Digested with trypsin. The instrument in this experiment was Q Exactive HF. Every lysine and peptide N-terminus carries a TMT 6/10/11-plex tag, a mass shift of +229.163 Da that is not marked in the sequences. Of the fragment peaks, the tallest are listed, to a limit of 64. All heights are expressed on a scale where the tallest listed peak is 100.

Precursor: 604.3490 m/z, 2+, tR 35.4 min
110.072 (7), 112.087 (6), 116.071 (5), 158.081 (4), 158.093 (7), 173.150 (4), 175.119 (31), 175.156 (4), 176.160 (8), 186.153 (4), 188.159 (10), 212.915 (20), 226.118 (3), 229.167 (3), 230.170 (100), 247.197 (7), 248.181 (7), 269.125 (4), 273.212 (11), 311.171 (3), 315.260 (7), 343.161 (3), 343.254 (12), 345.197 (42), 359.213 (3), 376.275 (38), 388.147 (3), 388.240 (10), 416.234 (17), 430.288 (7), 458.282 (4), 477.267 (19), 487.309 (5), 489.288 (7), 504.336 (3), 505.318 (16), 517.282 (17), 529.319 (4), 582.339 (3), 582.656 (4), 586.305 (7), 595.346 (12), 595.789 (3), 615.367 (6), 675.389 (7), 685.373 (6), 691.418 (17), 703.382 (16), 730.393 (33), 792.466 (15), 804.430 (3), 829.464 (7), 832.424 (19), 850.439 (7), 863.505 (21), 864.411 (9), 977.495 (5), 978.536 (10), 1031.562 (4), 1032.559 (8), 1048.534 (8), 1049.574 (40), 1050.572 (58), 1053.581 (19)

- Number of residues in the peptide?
  The peptide has 7 residues.

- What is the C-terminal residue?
  Lysine, written K.

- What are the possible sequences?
  DATSVEK [0.99]

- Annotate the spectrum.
    376.275 y1
  505.318 y2
  691.418 y4
  792.466 y5
  863.505 y6
  345.197 b1
  416.234 b2
  517.282 b3
  703.382 b5
  832.424 b6
  487.309 y2-H2O
  586.305 b4-H2O
  685.373 b5-H2O
  388.240 a2
  489.288 a3
  675.389 a5
  804.430 a6
  595.346 precursor-H2O++
  230.170 cleaved tag

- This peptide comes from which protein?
  Heterogeneous nuclear ribonucleoprotein A/B (HNRNPAB, A0A9L0SWC0), residues 120 to 126.

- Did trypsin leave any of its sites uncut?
  Zero.